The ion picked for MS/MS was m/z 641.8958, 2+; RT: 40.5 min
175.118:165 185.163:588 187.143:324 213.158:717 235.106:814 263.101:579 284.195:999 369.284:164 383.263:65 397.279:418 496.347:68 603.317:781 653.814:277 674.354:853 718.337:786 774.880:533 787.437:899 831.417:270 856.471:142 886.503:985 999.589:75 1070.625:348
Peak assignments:
y(1) 175.118
y(6) 603.317
y(7) 674.354
y(8) 787.437
y(9) 886.503
y(10) 999.589
y(11) 1070.625
b(2) 213.158
b(3) 284.195
b(4) 397.279
b(5) 496.347
a(2) 185.163
a(4) 369.284
Best candidate: VLAIVLAGGEGKR - near certain
Modified residues: none
Chemical formula: C57H103N17O16
Theoretical neutral mass: 1281.7769 Da
Precursor error: +0.1 ppm
Matched intensity: 65%
Bonds covered: 7 of 12
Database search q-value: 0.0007
Residues the ladder does not order: V1-L2, G8-K12

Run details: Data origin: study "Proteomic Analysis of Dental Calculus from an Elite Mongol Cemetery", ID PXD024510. Recorded for this sample: organism: Homo sapiens; material: dental calculus (archaeological); extract: SP3 protein extraction, trypsin digest. Digestion: trypsin. Instrument for these spectra: Q Exactive.